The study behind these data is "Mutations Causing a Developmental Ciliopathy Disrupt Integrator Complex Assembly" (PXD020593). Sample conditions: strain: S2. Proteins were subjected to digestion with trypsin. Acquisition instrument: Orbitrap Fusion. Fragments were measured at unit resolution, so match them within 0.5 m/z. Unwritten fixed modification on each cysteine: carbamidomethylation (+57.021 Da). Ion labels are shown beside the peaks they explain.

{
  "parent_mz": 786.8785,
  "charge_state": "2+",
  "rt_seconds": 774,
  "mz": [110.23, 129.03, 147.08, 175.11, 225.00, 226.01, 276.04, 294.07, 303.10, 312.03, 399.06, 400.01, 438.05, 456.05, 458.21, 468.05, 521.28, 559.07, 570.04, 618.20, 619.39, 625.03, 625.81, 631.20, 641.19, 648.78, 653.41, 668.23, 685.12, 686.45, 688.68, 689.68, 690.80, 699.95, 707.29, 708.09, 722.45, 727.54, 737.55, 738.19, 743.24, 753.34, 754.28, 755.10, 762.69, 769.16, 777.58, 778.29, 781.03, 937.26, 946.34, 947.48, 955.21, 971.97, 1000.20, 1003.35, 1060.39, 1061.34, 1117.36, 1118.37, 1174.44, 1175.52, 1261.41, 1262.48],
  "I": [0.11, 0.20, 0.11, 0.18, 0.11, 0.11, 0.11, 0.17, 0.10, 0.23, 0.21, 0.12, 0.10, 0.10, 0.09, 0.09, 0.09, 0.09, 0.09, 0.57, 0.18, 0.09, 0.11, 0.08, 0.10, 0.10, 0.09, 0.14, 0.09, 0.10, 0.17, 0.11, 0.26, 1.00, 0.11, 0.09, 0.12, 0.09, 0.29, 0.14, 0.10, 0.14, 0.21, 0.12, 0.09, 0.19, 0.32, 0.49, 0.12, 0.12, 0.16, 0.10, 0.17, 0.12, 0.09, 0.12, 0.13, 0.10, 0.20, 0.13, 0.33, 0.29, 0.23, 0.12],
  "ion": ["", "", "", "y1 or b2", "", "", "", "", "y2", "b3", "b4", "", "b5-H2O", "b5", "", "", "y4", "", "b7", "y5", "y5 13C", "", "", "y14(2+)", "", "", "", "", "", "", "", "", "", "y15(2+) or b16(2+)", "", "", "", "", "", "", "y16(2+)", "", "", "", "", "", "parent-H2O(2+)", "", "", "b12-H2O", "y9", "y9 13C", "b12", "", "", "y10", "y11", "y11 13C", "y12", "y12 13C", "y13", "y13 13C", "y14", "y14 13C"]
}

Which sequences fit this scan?
SSHSGGGGGGTLPAFQR - almost certain, 99%

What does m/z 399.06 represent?
The identity of the m/z 399.06 peak is b4: the first 4 residues (SSHS), charge 1+.

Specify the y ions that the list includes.
y2, y4, y5, y9, y10, y11, y12, y13, y14 and y16.